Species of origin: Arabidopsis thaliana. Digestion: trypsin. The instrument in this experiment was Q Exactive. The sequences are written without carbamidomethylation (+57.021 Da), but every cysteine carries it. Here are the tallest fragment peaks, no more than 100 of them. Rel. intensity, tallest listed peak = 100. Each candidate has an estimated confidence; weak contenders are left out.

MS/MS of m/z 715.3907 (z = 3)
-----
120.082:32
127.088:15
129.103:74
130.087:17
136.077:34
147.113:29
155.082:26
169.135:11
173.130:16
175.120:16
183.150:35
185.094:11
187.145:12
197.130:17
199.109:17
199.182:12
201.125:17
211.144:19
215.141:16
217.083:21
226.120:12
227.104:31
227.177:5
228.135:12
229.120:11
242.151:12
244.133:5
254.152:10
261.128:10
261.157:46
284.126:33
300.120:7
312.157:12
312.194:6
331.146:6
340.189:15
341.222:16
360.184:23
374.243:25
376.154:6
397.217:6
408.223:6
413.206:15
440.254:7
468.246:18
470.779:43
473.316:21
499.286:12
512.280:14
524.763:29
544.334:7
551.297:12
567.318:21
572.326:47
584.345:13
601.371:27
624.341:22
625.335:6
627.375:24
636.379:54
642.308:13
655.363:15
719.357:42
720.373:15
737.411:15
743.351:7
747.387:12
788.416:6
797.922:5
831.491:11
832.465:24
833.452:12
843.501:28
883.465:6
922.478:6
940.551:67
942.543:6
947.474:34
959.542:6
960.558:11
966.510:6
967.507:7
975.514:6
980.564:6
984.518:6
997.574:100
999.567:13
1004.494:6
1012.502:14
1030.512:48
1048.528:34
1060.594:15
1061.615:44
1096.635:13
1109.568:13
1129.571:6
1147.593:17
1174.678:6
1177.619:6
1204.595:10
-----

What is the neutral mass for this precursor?
The neutral mass is 2143.150 Da, from (m/z − 1.00728) × 3.

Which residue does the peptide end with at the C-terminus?
K, lysine.

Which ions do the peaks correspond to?
y1: 147.11
y2: 261.16
y3: 374.24
y4: 473.32
y5: 601.37
y7: 843.50
y8: 940.55
y8(2+): 470.78
y9: 997.57
y9(2+): 499.29
y10: 1096.64
b5: 572.33
b6: 719.36
b6(2+): 360.18
b8: 947.47
b9: 1048.53
b9(2+): 524.76
b10: 1147.59
b11: 1204.60
y1-H2O: 129.10
y1-NH3: 130.09
y2-NH3: 244.13
y5-NH3: 584.35
y9-NH3: 980.56
b6-CH4SO: 655.36
b9-CH4SO: 984.52
b9-H2O: 1030.51
b10-H2O: 1129.57
a5: 544.33
internal VGP: 254.15
internal GPE: 284.13
internal CAV: 331.15
internal PEL: 340.19
internal LQV: 341.22
internal M[+15.9949]LD: 376.15
internal PELQ: 468.25
internal PELQV: 567.32

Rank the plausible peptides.
KLCAVM[+15.9949]LDTVGPELQVINK
Conf.: near certain, 99%

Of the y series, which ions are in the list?
y1, y2, y3, y4, y5, y7, y8, y9 and y10.

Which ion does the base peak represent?
What appears at m/z 997.574 is y9, namely the last 9 residues (GPELQVINK), charge 1+.

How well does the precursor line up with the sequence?
Referenced to the computed m/z of 715.3866, the error is +5.7 ppm.